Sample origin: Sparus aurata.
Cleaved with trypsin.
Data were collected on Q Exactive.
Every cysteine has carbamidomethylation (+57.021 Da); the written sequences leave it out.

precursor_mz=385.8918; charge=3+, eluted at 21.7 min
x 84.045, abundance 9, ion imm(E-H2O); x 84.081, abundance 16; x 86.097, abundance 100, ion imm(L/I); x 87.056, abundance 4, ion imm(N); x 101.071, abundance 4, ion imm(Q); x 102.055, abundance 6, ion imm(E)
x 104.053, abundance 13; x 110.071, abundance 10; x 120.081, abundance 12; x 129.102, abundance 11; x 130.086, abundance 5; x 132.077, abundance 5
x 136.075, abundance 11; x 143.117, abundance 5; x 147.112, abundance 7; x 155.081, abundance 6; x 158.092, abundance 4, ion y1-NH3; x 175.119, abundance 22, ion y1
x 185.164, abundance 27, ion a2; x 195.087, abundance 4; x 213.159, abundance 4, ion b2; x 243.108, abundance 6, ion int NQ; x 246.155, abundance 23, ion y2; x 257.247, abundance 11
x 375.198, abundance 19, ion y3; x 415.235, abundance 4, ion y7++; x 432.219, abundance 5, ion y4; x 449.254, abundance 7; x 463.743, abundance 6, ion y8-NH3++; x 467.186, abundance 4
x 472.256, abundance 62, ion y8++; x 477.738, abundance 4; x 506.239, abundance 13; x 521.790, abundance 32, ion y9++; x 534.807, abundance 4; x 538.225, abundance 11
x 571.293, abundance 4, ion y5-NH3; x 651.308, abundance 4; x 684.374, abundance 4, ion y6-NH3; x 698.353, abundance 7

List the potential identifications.
LVNQLRGEAR (confidence 0.99)
Looks chimeric with: AEHEALMAER/3 at m/z 386.19, with b4 467.186, y4 506.239, b5 538.225, b6 651.308